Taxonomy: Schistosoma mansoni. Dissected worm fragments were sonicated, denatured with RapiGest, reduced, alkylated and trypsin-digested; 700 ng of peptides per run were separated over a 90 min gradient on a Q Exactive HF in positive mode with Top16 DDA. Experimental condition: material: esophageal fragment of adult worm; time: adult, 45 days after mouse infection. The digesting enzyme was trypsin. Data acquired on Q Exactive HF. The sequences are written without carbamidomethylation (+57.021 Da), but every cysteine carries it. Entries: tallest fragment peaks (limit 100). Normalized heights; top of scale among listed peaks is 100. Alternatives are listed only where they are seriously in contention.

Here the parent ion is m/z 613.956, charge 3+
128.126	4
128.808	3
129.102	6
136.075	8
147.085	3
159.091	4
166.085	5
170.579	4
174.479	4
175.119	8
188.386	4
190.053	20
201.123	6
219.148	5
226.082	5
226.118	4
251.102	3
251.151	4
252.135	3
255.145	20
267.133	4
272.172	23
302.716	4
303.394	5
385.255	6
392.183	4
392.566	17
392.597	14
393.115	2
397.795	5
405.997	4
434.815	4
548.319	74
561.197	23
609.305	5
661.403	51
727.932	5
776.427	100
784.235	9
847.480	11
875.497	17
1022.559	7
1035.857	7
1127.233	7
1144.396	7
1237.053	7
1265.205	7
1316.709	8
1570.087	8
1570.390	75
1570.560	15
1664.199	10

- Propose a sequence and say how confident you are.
  [Acetyl]-M[Oxidation]QNEAGEFVDIYIPR (prob. 99%)

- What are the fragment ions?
    136.075 imm(Y)
  175.119 y1
  190.053 b1
  255.145 y2-NH3
  272.172 y2
  385.255 y3
  392.183 internal-DIY
  548.319 y4
  561.197 b4
  661.403 y5
  776.427 y6
  875.497 y7
  1022.559 y8

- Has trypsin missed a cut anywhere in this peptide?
  The peptide contains none.

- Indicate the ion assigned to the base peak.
  m/z: 776.427 | Ion: y6 | Description: the last 6 residues (DIYIPR), charge 1+